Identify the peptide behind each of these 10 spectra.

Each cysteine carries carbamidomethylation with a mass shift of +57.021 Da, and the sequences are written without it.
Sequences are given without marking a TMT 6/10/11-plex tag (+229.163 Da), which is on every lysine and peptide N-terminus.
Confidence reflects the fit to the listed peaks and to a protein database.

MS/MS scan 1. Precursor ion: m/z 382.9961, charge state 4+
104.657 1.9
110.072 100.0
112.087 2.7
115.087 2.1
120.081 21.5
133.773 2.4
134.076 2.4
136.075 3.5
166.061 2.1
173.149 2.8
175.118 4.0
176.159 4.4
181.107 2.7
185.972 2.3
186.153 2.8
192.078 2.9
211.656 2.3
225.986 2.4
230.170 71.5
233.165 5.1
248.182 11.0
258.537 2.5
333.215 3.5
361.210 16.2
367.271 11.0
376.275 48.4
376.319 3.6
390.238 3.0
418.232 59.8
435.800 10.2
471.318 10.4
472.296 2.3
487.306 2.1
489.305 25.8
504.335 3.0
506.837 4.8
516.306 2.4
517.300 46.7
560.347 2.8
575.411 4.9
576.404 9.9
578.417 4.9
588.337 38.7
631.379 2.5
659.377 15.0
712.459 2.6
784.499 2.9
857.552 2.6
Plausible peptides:
#1 MGVAAHKK - 99%
Chemical formula: C60[13C]12H124N15[15N]3O15S | Monoisotopic mass: 1527.9528 Da | Matched intensity: 79% | Order taken from the database: none
Peak identities: 110.072 is Imm-H; 230.170 is tag ion; 418.232 is b2; 376.275 is y1; 517.300 is b3; 588.337 is b4; 489.305 is a3; 361.210 is b1; 659.377 is b5; 367.271 is y2^2; 471.318 is y4^2; 435.800 is y3^2; 506.837 is y5^2; 333.215 is a1; 390.238 is a2; 631.379 is a5

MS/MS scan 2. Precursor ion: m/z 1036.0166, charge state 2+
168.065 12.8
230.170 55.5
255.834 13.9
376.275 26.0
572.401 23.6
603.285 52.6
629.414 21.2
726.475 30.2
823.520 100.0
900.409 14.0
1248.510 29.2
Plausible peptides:
#1 EEDGEDGSAEPPGPVK - 90%
Chemical formula: C82[13C]8H141N19[15N]2O34 | Monoisotopic mass: 2070.0159 Da | Matched intensity: 89% | Order taken from the database: E1-D3, G4-E10, P14-V15
Peak identities: 823.520 is y6; 230.170 is tag ion; 603.285 is b3; 726.475 is y5; 1248.510 is b10; 376.275 is y1; 572.401 is y3; 629.414 is y4

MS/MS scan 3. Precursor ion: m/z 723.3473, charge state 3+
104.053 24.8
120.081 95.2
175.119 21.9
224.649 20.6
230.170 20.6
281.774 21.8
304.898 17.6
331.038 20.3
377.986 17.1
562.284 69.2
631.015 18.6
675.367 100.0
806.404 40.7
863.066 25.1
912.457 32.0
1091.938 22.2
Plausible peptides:
#1 TCALMFSSEPSTSEVHR - 90%
Chemical formula: C88[13C]4H147N24[15N]O31S2 | Monoisotopic mass: 2167.0241 Da | Matched intensity: 71% | Order taken from the database: T1-A3, F6-E9, P10-H16
Peak identities: 675.367 is b4; 120.081 is Imm-F; 562.284 is b3; 806.404 is b5; 912.457 is y8; 104.053 is Imm-M; 175.119 is y1; 230.170 is tag ion

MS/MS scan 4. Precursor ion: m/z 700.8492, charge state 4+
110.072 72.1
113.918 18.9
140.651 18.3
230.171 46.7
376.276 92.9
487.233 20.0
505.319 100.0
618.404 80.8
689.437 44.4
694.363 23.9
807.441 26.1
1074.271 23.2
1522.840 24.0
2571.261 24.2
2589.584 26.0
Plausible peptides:
#1 DSVYIHDHENGAEDSNVALEK - 90%
Chemical formula: C114[13C]8H188N30[15N]2O43 | Monoisotopic mass: 2799.3717 Da | Matched intensity: 76% | Order taken from the database: D1-Y4, H6-V17
Peak identities: 505.319 is y2; 376.276 is y1; 618.404 is y3; 110.072 is Imm-H; 230.171 is tag ion; 689.437 is y4; 807.441 is b5; 694.363 is b4

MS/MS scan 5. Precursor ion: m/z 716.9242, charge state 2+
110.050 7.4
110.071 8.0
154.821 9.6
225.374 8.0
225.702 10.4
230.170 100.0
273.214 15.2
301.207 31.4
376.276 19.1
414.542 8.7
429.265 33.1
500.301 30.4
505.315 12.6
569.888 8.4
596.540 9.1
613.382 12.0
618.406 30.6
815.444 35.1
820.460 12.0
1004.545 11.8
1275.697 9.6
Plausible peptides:
#1 AQALSDIEK - 99%
Chemical formula: C57[13C]8H111N13[15N]2O20 | Monoisotopic mass: 1431.8339 Da | Matched intensity: 78% | Order taken from the database: S5-D6
Peak identities: 230.170 is tag ion; 815.444 is b6; 429.265 is b2; 301.207 is b1; 618.406 is y3; 500.301 is b3; 376.276 is y1; 273.214 is a1; 505.315 is y2; 613.382 is b4; 820.460 is y5

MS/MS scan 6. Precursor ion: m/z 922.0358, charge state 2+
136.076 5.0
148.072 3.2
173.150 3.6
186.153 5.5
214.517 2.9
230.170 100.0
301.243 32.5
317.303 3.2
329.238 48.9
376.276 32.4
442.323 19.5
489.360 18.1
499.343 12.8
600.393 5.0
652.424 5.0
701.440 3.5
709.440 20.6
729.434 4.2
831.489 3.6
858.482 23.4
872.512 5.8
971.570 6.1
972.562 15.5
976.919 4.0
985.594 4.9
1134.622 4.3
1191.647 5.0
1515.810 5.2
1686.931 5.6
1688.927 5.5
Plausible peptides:
#1 VLGTEELYGYLK - 99%
Chemical formula: C81[13C]8H141N15[15N]2O24 | Monoisotopic mass: 1842.0544 Da | Matched intensity: 86% | Order taken from the database: none
Peak identities: 230.170 is tag ion; 329.238 is b1; 301.243 is a1; 376.276 is y1; 858.482 is b6; 709.440 is y4; 442.323 is b2; 489.360 is y2; 499.343 is b3; 971.570 is b7; 872.512 is y5; 136.076 is Imm-Y; 600.393 is b4; 1191.647 is b9; 652.424 is y3; 985.594 is y6; 1134.622 is b8; 729.434 is b5; 701.440 is a5

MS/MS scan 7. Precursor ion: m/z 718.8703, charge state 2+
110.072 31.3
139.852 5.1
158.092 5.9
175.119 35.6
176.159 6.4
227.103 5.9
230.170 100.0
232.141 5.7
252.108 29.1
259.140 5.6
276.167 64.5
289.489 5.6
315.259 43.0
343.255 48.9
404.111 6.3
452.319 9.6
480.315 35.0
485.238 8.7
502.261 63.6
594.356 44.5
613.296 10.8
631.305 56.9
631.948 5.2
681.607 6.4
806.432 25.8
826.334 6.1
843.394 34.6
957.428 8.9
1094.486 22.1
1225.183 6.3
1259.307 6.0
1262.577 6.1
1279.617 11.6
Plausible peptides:
#1 IHNPDEPETR - 99%
Chemical formula: C58[13C]4H98N17[15N]O21 | Monoisotopic mass: 1435.7258 Da | Matched intensity: 85% | Order taken from the database: P4-D5, P7-E8
Peak identities: 230.170 is tag ion; 276.167 is y2; 502.261 is y4; 631.305 is y5; 343.255 is b1; 594.356 is b3; 315.259 is a1; 175.119 is y1; 480.315 is b2; 110.072 is Imm-H; 252.108 is internal HN; 806.432 is b5; 1094.486 is y9; 613.296 is y5-H2O; 452.319 is a2; 957.428 is y8; 485.238 is y4-NH3; 227.103 is internal EP; 158.092 is y1-NH3; 259.140 is y2-NH3

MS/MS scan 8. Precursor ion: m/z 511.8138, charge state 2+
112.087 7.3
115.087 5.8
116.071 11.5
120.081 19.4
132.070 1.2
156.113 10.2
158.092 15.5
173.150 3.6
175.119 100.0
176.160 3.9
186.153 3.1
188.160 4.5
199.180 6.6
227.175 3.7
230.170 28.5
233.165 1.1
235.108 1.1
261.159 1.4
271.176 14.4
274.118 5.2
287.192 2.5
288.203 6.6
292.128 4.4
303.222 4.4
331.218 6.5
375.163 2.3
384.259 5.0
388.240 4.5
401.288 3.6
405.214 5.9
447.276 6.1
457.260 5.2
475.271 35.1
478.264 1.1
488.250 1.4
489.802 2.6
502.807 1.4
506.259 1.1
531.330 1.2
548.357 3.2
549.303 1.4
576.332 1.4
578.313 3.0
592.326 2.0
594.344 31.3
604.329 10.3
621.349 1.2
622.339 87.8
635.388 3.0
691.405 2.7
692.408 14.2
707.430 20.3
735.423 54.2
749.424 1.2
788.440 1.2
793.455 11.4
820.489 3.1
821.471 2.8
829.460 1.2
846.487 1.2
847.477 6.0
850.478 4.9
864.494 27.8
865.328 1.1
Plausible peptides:
#1 TGSFLIR - 99%
Chemical formula: C44[13C]4H80N11[15N]O12 | Monoisotopic mass: 1021.6123 Da | Matched intensity: 80% | Order taken from the database: none
Peak identities: 175.119 is y1; 622.339 is b4; 735.423 is b5; 475.271 is b3; 594.344 is a4; 230.170 is tag ion; 707.430 is a5; 120.081 is Imm-F; 158.092 is y1-NH3; 271.176 is y2-NH3; 692.408 is y6; 604.329 is b4-H2O; 112.087 is Imm-R-NH3; 199.180 is internal LI-CO; 288.203 is y2; 331.218 is b1; 447.276 is a3; 405.214 is internal GSFL; 457.260 is b3-H2O; 274.118 is internal GSF-H2O; 384.259 is y3-NH3; 388.240 is b2; 303.222 is a1; 292.128 is internal GSF; 227.175 is internal LI; 401.288 is y3; 548.357 is y4; 635.388 is y5; 502.807 is p-H2O^2; 261.159 is internal FL; 531.330 is y4-NH3; 233.165 is internal FL-CO; 235.108 is internal SF

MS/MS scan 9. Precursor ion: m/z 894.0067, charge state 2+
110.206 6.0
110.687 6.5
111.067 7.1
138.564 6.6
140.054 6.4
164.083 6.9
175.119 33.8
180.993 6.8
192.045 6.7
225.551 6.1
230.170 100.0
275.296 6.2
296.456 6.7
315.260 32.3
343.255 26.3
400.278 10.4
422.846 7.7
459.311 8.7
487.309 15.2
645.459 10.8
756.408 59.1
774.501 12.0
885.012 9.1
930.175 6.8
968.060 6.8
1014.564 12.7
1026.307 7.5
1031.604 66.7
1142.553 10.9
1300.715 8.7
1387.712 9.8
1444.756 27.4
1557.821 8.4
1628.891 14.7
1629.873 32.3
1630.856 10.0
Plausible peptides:
#1 LGSGPDGAEEIKR - 99%
Chemical formula: C71[13C]8H133N19[15N]2O25 | Monoisotopic mass: 1785.9991 Da | Matched intensity: 72% | Order taken from the database: G4-D6, G7-E9, I11-K12
Peak identities: 230.170 is tag ion; 1031.604 is y7; 756.408 is b6; 175.119 is y1; 315.260 is a1; 1444.756 is y12; 343.255 is b1; 487.309 is b3; 1014.564 is y7-NH3; 774.501 is y4; 1142.553 is b10; 645.459 is y3; 400.278 is b2; 885.012 is p-H2O^2; 459.311 is a3; 1300.715 is y10

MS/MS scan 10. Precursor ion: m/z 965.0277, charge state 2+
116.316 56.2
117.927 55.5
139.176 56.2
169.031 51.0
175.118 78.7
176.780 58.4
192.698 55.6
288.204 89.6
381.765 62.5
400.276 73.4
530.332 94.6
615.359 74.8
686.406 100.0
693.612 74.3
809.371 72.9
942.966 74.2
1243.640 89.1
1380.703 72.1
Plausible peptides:
#1 GISQAPVTATEDLEIR - 90%
Chemical formula: C80[13C]4H142N21[15N]O29 | Monoisotopic mass: 1928.0418 Da | Matched intensity: 47% | Order taken from the database: G1-I2, S3-Q4, P6-D12, L13-E14
Peak identities: 686.406 is b5; 530.332 is y4; 288.204 is y2; 1243.640 is y11; 175.118 is y1; 615.359 is b4; 400.276 is b2

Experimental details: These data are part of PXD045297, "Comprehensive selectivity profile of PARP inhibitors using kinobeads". Sample source (organism): Homo sapiens. Kinobeads competition pull-down with PARP inhibitors (olaparib, talazoparib, niraparib) in a lysate mix of human cell lines and placenta, in a 9-point dose-response with TMT quantification. The aim is to find kinase off-targets of each inhibitor. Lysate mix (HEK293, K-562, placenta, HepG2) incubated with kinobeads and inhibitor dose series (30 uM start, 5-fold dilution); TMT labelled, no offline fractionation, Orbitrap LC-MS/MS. Protease used: trypsin.